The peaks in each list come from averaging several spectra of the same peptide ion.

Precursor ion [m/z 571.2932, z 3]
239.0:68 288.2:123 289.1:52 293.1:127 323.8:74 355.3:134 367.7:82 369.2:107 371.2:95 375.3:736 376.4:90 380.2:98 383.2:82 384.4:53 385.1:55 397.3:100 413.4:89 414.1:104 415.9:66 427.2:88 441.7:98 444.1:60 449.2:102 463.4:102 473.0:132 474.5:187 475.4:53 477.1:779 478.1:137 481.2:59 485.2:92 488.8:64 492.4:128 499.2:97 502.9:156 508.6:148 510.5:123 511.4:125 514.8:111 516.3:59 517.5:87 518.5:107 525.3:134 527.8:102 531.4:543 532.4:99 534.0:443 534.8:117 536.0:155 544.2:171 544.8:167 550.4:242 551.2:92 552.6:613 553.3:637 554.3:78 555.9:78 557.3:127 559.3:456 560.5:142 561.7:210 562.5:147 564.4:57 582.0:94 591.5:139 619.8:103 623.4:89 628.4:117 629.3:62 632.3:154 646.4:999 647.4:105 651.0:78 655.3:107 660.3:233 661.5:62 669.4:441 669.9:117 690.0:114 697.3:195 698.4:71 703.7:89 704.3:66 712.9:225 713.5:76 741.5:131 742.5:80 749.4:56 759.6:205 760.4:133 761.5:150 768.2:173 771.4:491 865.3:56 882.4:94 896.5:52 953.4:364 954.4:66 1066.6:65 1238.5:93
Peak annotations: 288.2 (y2) | 375.3 (y3) | 474.5 (y4) | 531.4 (y5) | 646.4 (y6) | 323.8 (y6²⁺) | 759.6 (y7) | 415.9 (y8²⁺) | 473.0 (y9²⁺) | 508.6 (y10²⁺) | 582.0 (y11²⁺) | 632.3 (y12²⁺) | 690.0 (y13²⁺) | 771.4 (y14²⁺) | 449.2 (b4) | 550.4 (b5) | 697.3 (b6) | 882.4 (b8) | 441.7 (b8²⁺) | 953.4 (b9) | 477.1 (b9²⁺) | 1066.6 (b10) | 534.0 (b10²⁺) | 591.5 (b11²⁺) | 1238.5 (b12) | 619.8 (b12²⁺) | 669.4 (b13²⁺) | 712.9 (b14²⁺) | 628.4 (y6-H2O) | 741.5 (y7-H2O) | 376.4 (y3 isotope) | 475.4 (y4 isotope) | 532.4 (y5 isotope) | 647.4 (y6 isotope) | 698.4 (b6 isotope) | 954.4 (b9 isotope)
Proposed peptide: GIYDTFANALDGVSLR
ID confidence: secure, 99%
Also possible: none
PTMs: none | Explained intensity: 51% | Cleavages seen: 13 of 15 | Order not shown by the fragments: G1-I2, L15-R16

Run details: The analysed material came from Schizosaccharomyces pombe. Fragment ions were generated by CID. Fragment masses are of low resolution, good to about 0.5 m/z.